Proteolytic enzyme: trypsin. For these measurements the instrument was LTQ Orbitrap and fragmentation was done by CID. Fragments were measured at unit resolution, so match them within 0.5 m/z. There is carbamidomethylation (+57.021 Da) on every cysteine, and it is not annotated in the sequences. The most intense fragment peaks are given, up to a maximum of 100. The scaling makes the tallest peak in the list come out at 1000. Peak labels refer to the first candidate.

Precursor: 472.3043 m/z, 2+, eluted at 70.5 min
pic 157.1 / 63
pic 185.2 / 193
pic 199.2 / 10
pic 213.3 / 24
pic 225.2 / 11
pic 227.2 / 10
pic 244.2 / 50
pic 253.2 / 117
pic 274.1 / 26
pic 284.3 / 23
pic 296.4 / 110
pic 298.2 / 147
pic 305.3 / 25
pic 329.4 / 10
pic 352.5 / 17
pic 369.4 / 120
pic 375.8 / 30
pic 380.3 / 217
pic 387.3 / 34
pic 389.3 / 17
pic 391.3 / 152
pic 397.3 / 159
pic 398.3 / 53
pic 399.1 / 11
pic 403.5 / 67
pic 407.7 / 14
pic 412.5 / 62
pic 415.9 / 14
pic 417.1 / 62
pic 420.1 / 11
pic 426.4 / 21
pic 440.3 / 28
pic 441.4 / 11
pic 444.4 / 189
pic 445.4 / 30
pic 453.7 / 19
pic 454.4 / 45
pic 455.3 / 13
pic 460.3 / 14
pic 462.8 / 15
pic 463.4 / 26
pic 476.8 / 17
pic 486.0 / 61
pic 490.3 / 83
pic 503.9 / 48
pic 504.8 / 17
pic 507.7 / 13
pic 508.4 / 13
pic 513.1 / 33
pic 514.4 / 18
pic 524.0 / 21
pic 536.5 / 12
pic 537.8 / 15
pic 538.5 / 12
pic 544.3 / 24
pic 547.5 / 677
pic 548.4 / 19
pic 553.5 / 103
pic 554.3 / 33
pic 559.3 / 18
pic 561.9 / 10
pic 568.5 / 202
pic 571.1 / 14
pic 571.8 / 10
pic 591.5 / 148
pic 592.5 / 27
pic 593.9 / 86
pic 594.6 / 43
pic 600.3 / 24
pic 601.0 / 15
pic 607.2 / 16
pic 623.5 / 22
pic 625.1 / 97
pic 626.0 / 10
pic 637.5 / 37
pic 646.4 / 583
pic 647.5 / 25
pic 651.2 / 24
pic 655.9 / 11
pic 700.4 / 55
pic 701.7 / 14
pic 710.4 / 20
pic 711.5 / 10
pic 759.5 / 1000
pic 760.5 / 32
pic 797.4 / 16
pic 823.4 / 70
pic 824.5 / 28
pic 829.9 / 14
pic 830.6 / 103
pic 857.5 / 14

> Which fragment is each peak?
  759.5 y7
  547.5 y5
  646.4 y6
  380.3 y7 2+ or b4-NH3
  185.2 b2
  397.3 b4
  391.3 y3
  298.2 b3
  830.6 y8
  553.5 b6
  490.3 y4
  157.1 a2
  700.4 b7
  398.3 b4 isotope
  244.2 y2
  454.4 b5
  554.3 b6 isotope
  760.5 y7 isotope
  463.4 p-H2O 2+
  647.5 y6 isotope
  548.4 y5 isotope
  455.3 b5 isotope

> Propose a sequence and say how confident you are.
1) IAIVGVFPK (confidence 0.99)

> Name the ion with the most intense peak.
The annotation at m/z 759.5 is y7, which stands for the last 7 residues (IVGVFPK), charge 1+.

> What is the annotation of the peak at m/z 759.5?
The signal at m/z 759.5 is annotated y7: the last 7 residues (IVGVFPK), charge 1+.

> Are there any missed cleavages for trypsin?
Missed sites: 0.